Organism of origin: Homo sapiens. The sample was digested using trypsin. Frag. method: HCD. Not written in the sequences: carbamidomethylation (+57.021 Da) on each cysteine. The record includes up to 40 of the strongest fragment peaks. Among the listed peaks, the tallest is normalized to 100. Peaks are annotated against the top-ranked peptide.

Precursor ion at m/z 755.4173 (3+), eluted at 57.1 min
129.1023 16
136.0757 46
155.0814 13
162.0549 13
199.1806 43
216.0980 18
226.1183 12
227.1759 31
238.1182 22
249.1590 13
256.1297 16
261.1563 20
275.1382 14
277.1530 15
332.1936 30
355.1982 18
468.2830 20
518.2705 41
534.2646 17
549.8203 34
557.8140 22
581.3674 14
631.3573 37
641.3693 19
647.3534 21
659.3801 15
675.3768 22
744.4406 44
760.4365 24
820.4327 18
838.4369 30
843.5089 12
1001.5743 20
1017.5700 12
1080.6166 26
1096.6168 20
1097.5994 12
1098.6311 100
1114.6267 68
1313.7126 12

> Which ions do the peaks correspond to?
y1-H2O = 129.1023, immonium Y = 136.0757, internal PG = 155.0814, a2 = 199.1806, internal SQ = 216.0980, internal QP = 226.1183, b2 = 227.1759, internal PGT-H2O = 238.1182, internal YL-CO = 249.1590, internal PGT = 256.1297, y2 = 261.1563, internal YL = 277.1530, y3 = 332.1936, internal PGTV = 355.1982, internal PGTVL = 468.2830, y4 = 518.2705, y10^2 = 549.8203, internal PGTVLL = 581.3674, y5 = 631.3573, b6 = 675.3768, y6 = 744.4406, b7-H2O = 820.4327, b7 = 838.4369, y7 = 843.5089, y9 = 1001.5743, y10-H2O = 1080.6166, y10 = 1098.6311, y12 = 1313.7126

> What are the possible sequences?
LLTTM(ox)VYLSQPGTVLLWANK
Confidence: 0.99

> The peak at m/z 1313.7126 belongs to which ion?
m/z 1313.7126 corresponds to y12, i.e. the last 12 residues (SQPGTVLLWANK), charge 1+.